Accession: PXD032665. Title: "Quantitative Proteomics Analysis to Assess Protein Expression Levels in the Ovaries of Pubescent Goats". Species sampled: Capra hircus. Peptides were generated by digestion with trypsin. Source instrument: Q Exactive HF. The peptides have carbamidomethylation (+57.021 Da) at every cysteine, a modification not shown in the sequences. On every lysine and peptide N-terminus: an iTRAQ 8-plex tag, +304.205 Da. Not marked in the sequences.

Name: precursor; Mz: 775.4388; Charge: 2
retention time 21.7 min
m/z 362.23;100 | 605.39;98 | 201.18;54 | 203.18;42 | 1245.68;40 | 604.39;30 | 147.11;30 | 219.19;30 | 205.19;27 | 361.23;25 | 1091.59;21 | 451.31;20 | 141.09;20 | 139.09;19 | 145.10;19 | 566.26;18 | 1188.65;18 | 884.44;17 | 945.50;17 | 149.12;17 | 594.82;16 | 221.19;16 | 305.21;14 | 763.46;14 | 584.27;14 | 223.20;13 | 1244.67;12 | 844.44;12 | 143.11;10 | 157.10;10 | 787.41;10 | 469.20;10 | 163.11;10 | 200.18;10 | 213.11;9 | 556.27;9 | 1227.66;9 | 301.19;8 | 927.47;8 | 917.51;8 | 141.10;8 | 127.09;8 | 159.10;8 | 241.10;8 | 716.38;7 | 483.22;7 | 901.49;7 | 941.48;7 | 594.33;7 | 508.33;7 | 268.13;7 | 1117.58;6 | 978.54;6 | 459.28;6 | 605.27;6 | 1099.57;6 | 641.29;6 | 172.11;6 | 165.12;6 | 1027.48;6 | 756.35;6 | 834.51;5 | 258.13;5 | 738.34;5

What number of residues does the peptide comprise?
It contains 11 residues.

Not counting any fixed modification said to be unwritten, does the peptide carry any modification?
The answer is yes: oxidation on P3.

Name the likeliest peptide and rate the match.
GPP[Oxidation]GSAGTPGK (90%)

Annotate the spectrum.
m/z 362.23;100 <b1> | 605.39;98 <y3> | 201.18;54 <unassigned> | 203.18;42 <unassigned> | 1245.68;40 <unassigned> | 604.39;30 <unassigned> | 147.11;30 <unassigned> | 219.19;30 <unassigned> | 205.19;27 <unassigned> | 361.23;25 <unassigned> | 1091.59;21 <y9> | 451.31;20 <y1> | 141.09;20 <unassigned> | 139.09;19 <unassigned> | 145.10;19 <unassigned> | 566.26;18 <unassigned> | 1188.65;18 <y10> | 884.44;17 <unassigned> | 945.50;17 <b8> | 149.12;17 <unassigned> | 594.82;16 <y10(2+)> | 221.19;16 <unassigned> | 305.21;14 <intact tag> | 763.46;14 <y5> | 584.27;14 <unassigned> | 223.20;13 <unassigned> | 1244.67;12 <unassigned> | 844.44;12 <b7> | 143.11;10 <unassigned> | 157.10;10 <unassigned> | 787.41;10 <b6> | 469.20;10 <unassigned> | 163.11;10 <unassigned> | 200.18;10 <unassigned> | 213.11;9 <unassigned> | 556.27;9 <unassigned> | 1227.66;9 <unassigned> | 301.19;8 <unassigned> | 927.47;8 <b8-18> | 917.51;8 <unassigned> | 141.10;8 <unassigned> | 127.09;8 <unassigned> | 159.10;8 <unassigned> | 241.10;8 <unassigned> | 716.38;7 <b5> | 483.22;7 <unassigned> | 901.49;7 <unassigned> | 941.48;7 <unassigned> | 594.33;7 <unassigned> | 508.33;7 <y2> | 268.13;7 <unassigned> | 1117.58;6 <unassigned> | 978.54;6 <y8> | 459.28;6 <b2> | 605.27;6 <unassigned> | 1099.57;6 <b10> | 641.29;6 <unassigned> | 172.11;6 <unassigned> | 165.12;6 <unassigned> | 1027.48;6 <unassigned> | 756.35;6 <unassigned> | 834.51;5 <y6> | 258.13;5 <unassigned> | 738.34;5 <unassigned>

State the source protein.
Collagen alpha-1(I) chain (A0A8C2SF20), residues 1141 to 1151 (shared; other genes: 1).

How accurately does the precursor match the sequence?
The calculated m/z comes out at 775.4433, for an error of -5.9 ppm.

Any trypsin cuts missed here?
No.